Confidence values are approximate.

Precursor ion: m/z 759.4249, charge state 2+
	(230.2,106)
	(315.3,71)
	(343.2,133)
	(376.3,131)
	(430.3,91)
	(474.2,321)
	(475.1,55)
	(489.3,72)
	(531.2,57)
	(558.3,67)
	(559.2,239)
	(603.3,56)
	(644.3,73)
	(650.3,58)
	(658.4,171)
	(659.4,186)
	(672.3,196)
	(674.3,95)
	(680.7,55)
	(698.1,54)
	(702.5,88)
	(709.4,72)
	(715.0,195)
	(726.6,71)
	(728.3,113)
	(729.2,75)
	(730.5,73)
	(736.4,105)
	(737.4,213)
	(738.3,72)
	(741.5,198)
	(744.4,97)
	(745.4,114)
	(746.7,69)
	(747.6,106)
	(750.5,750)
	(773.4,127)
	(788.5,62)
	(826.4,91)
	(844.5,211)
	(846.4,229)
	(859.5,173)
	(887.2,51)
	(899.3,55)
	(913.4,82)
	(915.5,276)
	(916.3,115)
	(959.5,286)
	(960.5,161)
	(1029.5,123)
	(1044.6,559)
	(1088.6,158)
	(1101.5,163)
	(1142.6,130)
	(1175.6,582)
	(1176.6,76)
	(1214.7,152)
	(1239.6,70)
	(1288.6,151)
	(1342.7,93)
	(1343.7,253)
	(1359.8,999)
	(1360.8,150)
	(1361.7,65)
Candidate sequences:
1. (+229.16)-LSELTAAEGLER (confidence 99%)
Molecular formula: C62[13C]4H113N16[15N]O23; Precursor mass error: +3.5 ppm; Matched intensity: 56%; Cleavages seen: 11 of 11; Taxon: Escherichia coli; Measured neutral mass: 1516.835 Da; Order not fixed by the main ion series: none
Explained peaks:
	(230.2,106) unassigned
	(315.3,71) a1
	(343.2,133) b1
	(376.3,131) unassigned
	(430.3,91) b2
	(474.2,321) y4
	(475.1,55) y4 isotope
	(489.3,72) unassigned
	(531.2,57) a3
	(558.3,67) unassigned
	(559.2,239) b3
	(603.3,56) y5
	(644.3,73) a4
	(650.3,58) unassigned
	(658.4,171) unassigned
	(659.4,186) unassigned
	(672.3,196) b4
	(674.3,95) y6
	(680.7,55) unassigned
	(698.1,54) unassigned
	(702.5,88) unassigned
	(709.4,72) unassigned
	(715.0,195) unassigned
	(726.6,71) unassigned
	(728.3,113) y7-NH3
	(729.2,75) unassigned
	(730.5,73) unassigned
	(736.4,105) unassigned
	(737.4,213) unassigned
	(738.3,72) unassigned
	(741.5,198) unassigned
	(744.4,97) unassigned
	(745.4,114) y7
	(746.7,69) unassigned
	(747.6,106) unassigned
	(750.5,750) precursor-H2O++
	(773.4,127) b5
	(788.5,62) unassigned
	(826.4,91) b6-H2O
	(844.5,211) b6
	(846.4,229) y8
	(859.5,173) unassigned
	(887.2,51) unassigned
	(899.3,55) unassigned
	(913.4,82) unassigned
	(915.5,276) b7
	(916.3,115) b7 isotope
	(959.5,286) y9
	(960.5,161) y9 isotope
	(1029.5,123) unassigned
	(1044.6,559) b8
	(1088.6,158) y10
	(1101.5,163) b9
	(1142.6,130) unassigned
	(1175.6,582) y11
	(1176.6,76) y11 isotope
	(1214.7,152) b10
	(1239.6,70) unassigned
	(1288.6,151) unassigned
	(1342.7,93) unassigned
	(1343.7,253) b11
	(1359.8,999) unassigned
	(1360.8,150) unassigned
	(1361.7,65) unassigned

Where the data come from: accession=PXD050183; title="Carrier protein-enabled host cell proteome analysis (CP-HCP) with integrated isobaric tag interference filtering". Taxonomy: Escherichia coli. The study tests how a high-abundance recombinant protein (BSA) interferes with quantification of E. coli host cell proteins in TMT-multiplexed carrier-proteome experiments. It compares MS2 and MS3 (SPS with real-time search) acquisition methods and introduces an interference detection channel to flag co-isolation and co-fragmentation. Recorded for this sample: strain: DH5-alpha; material: cell lysate digest; medium: LB broth. The protein sample was treated with trypsin for digestion. Fragment spectra were generated by CID and measured on Orbitrap Fusion. Fragment tolerance: 0.5 m/z.